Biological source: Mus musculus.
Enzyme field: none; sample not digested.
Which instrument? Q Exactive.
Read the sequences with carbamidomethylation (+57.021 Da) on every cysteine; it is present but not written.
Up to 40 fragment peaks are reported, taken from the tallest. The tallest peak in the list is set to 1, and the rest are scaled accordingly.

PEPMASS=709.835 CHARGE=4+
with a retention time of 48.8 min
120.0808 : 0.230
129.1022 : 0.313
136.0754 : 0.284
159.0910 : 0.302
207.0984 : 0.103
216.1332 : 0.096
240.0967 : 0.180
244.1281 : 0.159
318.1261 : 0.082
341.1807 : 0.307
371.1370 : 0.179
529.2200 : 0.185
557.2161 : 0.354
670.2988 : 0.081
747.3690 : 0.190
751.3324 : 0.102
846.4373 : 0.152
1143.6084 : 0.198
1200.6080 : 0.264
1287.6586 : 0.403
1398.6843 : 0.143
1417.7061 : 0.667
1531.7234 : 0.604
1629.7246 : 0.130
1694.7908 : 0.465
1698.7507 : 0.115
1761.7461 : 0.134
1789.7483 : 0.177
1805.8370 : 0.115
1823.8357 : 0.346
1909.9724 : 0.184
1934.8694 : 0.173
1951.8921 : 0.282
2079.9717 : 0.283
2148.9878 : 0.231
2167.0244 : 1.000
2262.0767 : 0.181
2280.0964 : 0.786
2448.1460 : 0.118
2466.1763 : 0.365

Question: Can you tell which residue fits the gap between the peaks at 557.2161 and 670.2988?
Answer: A gap of 113.0827 fits leucine or isoleucine (L/I), residue mass 113.0841.

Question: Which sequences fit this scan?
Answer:
#1 [Gln->pyro-Glu]-QQMWISKQEYDESGPSIVHRKCF	99%

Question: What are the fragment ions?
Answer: immonium F = 120.0808 | immonium Y = 136.0754 | immonium W = 159.0910 | internal-SK = 216.1332 | b2 = 240.0967 | internal-MW = 318.1261 | b3 = 371.1370 | a4 = 529.2200 | b4 = 557.2161 | b5 = 670.2988 | y5 = 747.3690 | y6 = 846.4373 | y9 = 1143.6084 | y11 = 1287.6586 | y12-18 = 1398.6843 | y13 = 1531.7234 | y14 = 1694.7908 | y15 = 1823.8357 | y16-17 = 1934.8694 | y16 = 1951.8921 | y17 = 2079.9717 | y18-18 = 2148.9878 | y18 = 2167.0244 | y19-18 = 2262.0767 | y19 = 2280.0964 | y20 = 2466.1763

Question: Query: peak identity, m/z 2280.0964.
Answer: Ion y19 is the peak at m/z 2280.0964: the last 19 residues (ISKQEYDESGPSIVHRKCF), charge 1+.

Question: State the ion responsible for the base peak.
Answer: m/z 2167.0244 is identified as y18, representing the last 18 residues (SKQEYDESGPSIVHRKCF), charge 1+.

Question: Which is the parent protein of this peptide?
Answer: Actin, cytoplasmic 2 (Actg1, P63260), residues 353 to 375 (not unique: other genes encoding it, 1).

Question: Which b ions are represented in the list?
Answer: b2, b3, b4 and b5.